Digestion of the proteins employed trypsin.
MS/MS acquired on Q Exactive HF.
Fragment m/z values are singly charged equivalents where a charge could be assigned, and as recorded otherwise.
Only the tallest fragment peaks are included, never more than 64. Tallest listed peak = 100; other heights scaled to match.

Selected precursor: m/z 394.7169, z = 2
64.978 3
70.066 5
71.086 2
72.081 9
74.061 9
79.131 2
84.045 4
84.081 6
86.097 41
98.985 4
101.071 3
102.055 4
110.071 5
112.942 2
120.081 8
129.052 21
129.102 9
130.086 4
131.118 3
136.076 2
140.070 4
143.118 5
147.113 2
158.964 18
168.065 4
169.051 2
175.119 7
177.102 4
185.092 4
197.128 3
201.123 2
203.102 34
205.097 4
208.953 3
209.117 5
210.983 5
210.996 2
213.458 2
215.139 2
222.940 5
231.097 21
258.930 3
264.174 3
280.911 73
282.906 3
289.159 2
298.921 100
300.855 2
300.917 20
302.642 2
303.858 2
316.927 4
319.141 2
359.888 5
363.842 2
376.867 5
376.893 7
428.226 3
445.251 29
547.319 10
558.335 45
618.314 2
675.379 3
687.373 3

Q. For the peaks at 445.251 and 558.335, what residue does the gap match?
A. They sit 113.084 apart, and that matches leucine or isoleucine (L/I) (residue mass 113.084).

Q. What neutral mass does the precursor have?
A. 787.419 Da, from (m/z − 1.00728) × 2.

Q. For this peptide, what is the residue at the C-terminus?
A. Arginine (R).

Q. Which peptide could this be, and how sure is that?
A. TEIGNVR (probable)

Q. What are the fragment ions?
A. [(175.119, "y1"), (445.251, "y4"), (558.335, "y5"), (687.373, "y6"), (231.097, "b2"), (428.226, "y4-NH3"), (74.061, "a1"), (203.102, "a2"), (72.081, "imm(V)"), (84.045, "imm(E-H2O)"), (86.097, "imm(L/I)"), (102.055, "imm(E)")]